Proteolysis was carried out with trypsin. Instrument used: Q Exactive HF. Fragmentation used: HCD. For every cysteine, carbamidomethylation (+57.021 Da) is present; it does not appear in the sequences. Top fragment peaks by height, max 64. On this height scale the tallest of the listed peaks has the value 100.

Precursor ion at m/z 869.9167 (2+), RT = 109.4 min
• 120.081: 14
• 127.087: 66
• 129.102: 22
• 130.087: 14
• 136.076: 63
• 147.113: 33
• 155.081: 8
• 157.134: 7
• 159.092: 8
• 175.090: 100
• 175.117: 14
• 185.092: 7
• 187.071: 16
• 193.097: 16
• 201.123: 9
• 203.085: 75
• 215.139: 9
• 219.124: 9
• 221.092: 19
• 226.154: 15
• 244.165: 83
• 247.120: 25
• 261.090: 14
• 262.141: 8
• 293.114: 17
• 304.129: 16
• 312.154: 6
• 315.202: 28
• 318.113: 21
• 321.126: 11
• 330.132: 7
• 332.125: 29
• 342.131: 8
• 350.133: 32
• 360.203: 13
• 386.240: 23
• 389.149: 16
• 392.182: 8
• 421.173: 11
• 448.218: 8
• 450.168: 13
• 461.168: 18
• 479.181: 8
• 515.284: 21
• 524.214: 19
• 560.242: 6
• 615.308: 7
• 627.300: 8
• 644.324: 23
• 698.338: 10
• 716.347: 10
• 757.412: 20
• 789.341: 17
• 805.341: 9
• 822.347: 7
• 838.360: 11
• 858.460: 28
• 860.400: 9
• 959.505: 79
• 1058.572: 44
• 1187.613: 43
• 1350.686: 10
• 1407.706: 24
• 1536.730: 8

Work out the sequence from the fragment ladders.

Precursor (2+) at m/z 869.9167: neutral mass 1737.819 Da.

In the y series, reading runs from the C-terminus and begins at water plus a proton (19.018):
y1 147.113: +128.095 = K
y2 244.165: +97.052 = P
y3 315.202: +71.037 = A
y4 386.240: +71.038 = A
y5 515.284: +129.044 = E
y6 644.324: +129.040 = E
y7 757.412: +113.088 = L/I
y8 858.460: +101.048 = T
y9 959.505: +101.045 = T
y10 1058.572: +99.067 = V
y11 1187.613: +129.041 = E
y12 1350.686: +163.073 = Y
y13 1407.706: +57.020 = G
y14 1536.730: +129.024 = E
Between the last y ion and the whole peptide (MH+): 202.10 = a gap (could be A + M, or T + T, in either order)

From the N-terminus, the b series, with one proton (1.007) as its origin:
b2 203.085: +202.078 = a gap (could be A + M, or D + S, or T + T, in either order)
b3 332.125: +129.040 = E
b4 389.149: +57.024 = G

These steps get as far as <gap 202.078>EGYEVTTLEEAAPK, leaving the gaps open. Mass does not tell L from I, so L stands for either.

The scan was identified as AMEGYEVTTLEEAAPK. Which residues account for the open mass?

AM weighs 202.078, for the gap of 202.078.
Whole peptide: calculated 1737.813 Da, measured 1737.819.

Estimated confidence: 0.99
Assignments:
ion	m/z
y1 +K	147.113
y2 +P	244.165
y3 +A	315.202
y4 +A	386.240
y5 +E	515.284
y6 +E	644.324
y7 +L	757.412
y8 +T	858.460
y9 +T	959.505
y10 +V	1058.572
y11 +E	1187.613
y12 +Y	1350.686
y13 +G	1407.706
y14 +E	1536.730
b2 +AM	203.085
b3 +E	332.125
b4 +G	389.149
y1-H2O	129.102
y1-NH3	130.087
y2-H2O	226.154
y6-NH3	627.300
a2	175.090
a3	304.129
int EG	187.071
int GY-CO	193.097
int VT	201.123
int TL	215.139
int GY	221.092
int ME	261.090
int YE	293.114
int MEG	318.113
int EEA	330.132
int EGY	350.133
int YEV	392.182
Y immonium	136.076